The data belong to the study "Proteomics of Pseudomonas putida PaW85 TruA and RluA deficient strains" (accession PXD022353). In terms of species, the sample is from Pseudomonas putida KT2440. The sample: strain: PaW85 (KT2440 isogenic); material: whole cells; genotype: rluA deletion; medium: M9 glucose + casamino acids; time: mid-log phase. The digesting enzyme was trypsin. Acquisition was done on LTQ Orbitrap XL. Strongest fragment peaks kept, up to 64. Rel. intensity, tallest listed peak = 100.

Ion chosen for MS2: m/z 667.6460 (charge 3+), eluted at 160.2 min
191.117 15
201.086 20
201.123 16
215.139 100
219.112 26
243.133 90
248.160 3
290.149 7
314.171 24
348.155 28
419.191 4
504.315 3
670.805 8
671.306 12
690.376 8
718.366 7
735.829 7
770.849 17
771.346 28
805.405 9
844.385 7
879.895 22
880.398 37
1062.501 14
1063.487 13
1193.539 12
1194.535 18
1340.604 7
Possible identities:
#1 LEAFAEFMEENGEKQTK - 99%
Mods: none
Chemical formula: C87H133N21O31S
Monoisotopic mass: 1999.9197 Da
Share of listed intensity explained: 88%
Backbone bonds with an ion: 9 of 16
Observed mass: 1999.916 Da
Residues whose order the peaks leave open: L1-E2, A5-E6, E9-N11, G12-E13, K14-Q15, T16-K17
Annotation: 191.117 [internal-AF-CO] | 201.086 [internal-EA] | 215.139 [a2] | 219.112 [internal-AF] | 243.133 [b2] | 248.160 [y2] | 290.149 [internal-AFA] | 314.171 [b3] | 348.155 [internal-EAF] | 419.191 [internal-EAFA] | 504.315 [y4] | 670.805 [y11++] | 671.306 [y11++ M+1] | 690.376 [y6] | 770.849 [y13++] | 771.346 [y13++ M+1] | 844.385 [y14++] | 879.895 [y15++] | 880.398 [y15++ M+1] | 1062.501 [y9] | 1193.539 [y10] | 1340.604 [y11]